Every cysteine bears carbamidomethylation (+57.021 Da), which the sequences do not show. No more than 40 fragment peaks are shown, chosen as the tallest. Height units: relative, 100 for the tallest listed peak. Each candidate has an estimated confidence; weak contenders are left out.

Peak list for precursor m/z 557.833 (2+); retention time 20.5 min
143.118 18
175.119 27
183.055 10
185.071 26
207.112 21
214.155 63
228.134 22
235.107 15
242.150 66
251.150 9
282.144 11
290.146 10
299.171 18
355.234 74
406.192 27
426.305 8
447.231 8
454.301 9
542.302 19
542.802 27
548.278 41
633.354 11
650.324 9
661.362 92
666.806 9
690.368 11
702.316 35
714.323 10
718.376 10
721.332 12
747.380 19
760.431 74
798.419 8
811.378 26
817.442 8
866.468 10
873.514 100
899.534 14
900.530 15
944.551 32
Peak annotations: y1+ 175.119 | y4+ 447.231 | y5+ 548.278 | y6+ 661.362 | y7+ 760.431 | y8+ 873.514 | y9+ 944.551 | b2+ 242.150 | b3+ 355.234 | b4+ 454.301 | a1+ 143.118 | a2+ 214.155 | a4+ 426.305
Candidates, best first:
1) (+42.01)-KALVITNSAR - probable
2) K(+42.01)ALVITNSAR - outside chance
Molecular formula: C48H87N15O15 | Bonds covered: 7 of 9 | Taxon: Homo sapiens | Measured neutral mass: 1113.651 Da | Order taken from the database: N7-A9

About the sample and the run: Species sampled: Homo sapiens. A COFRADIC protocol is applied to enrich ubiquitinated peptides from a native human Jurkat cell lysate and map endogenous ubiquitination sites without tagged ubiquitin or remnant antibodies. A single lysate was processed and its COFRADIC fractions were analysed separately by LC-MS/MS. Sample details: run type: fraction series; strain: Jurkat; material: cell lysate; extract: ubiquitinated peptides (COFRADIC enrichment); method: Q Exactive. Digestion enzyme: trypsin. Dissociation method: HCD.